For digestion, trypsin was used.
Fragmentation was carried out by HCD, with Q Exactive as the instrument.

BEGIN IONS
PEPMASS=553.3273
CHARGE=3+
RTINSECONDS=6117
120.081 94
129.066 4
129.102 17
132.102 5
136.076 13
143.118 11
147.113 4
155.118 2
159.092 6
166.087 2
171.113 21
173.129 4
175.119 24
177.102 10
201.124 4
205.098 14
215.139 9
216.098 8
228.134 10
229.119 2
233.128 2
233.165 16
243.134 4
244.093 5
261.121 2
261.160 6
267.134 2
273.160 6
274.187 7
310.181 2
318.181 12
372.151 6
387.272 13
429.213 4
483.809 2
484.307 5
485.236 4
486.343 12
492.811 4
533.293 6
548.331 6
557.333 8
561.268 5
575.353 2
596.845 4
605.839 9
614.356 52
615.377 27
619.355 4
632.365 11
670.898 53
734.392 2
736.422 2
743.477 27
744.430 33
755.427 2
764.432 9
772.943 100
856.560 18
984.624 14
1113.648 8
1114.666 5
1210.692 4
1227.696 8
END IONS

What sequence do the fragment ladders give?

The precursor at m/z 553.3273 with charge 3+ has a neutral mass of 1656.960 Da.

Here is the y series, read from the C-terminus and starting from water plus a proton (19.018):
y1 175.119: +156.101 = R
y2 274.187: +99.068 = V
y3 387.272: +113.085 = L/I
y4 486.343: +99.071 = V
y5 615.377: +129.034 = E
y6 743.477: +128.100 = K
y7 856.560: +113.083 = L/I
y8 984.624: +128.064 = Q
y9 1113.648: +129.024 = E
y10 1227.696: +114.048 = N
The last y ion falls 430.27 short of MH+, which corresponds to a stretch that the mass alone does not identify

b series, N-terminal residue first, counted from a proton (1.007):
b2 171.113: +170.106 = a gap that may be A + V, or G + L/I (this step gives no order)
b3 318.181: +147.068 = F

Between the cleavages of b 318.181 and y 1227.696, by the precursor mass: 113.10 = L/I

Partial sequence: [170.106 Da]FLNEQLKEVLVR. L stands for leucine or isoleucine, which have the same mass.

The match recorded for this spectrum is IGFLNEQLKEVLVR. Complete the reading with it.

170.106 Da is IG, whose residues add up to 170.106.
Total: 1656.956 Da calculated, 1656.960 Da from the precursor.

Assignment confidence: high
Matched peaks: 175.12 y1; 274.19 y2; 387.27 y3; 486.34 y4; 615.38 y5; 743.48 y6; 856.56 y7; 984.62 y8; 492.81 y8++; 1113.65 y9; 557.33 y9++; 1227.70 y10; 614.36 y10++; 670.90 y11++; 744.43 y12++; 772.94 y13++; 171.11 b2; 318.18 b3; 483.81 y8-H2O++; 548.33 y9-H2O++; 1210.69 y10-NH3; 605.84 y10-NH3++; 764.43 y13-NH3++; 143.12 a2; 177.10 int(GF-CO); 201.12 int(EV-CO); 205.10 int(GF); 216.10 int(NE-CO); 228.13 int(LN); 229.12 int(EV); 233.17 int(FL-CO); 244.09 int(NE); 261.16 int(FL); 372.15 int(NEQ); 485.24 int(LNEQ); 120.08 F immonium